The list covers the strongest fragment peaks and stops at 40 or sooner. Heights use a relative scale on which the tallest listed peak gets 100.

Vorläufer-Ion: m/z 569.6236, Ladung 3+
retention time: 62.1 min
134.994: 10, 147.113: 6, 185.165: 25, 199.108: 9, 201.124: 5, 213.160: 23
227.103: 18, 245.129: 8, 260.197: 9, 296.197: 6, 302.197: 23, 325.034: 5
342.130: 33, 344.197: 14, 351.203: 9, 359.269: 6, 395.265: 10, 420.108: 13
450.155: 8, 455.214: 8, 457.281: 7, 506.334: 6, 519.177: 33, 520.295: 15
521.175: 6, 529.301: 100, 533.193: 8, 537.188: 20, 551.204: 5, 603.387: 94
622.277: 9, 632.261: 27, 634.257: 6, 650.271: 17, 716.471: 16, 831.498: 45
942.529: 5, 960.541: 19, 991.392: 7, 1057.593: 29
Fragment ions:
ion	m/z
y1 +K	147.113
y2 +L	260.197
y3 +V	359.269
y4 +F	506.334
y5 +P	603.387
y5(2+)	302.197
y6 +I	716.471
y7 +D	831.498
y8 +E	960.541
y9 +P	1057.593
y9(2+)	529.301
b8	991.392
y8-H2O	942.529
y9-H2O(2+)	520.295
int VL-CO	185.165
int PE-CO	199.108
int SI	201.124
int VL	213.160
int PE	227.103
int PF	245.129
int PED	342.130
int PFV	344.197
int IPED	455.214
int IPFV	457.281
Matches:
1. [Carbamyl]-M[Oxidation]VC[Carbamidomethyl]SIPEDIPFVLK [confident, 99%]
Theoretical neutral mass: 1705.8419 Da
Precursor mass error: +4.1 ppm
Backbone bonds with an ion: 9 of 13
Neutral mass: 1705.849 Da
Order not fixed by the main ion series: M1-I5

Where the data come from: The sample was sourced from Homo sapiens. The protein sample was treated with trypsin for digestion. Peptides were fragmented with HCD.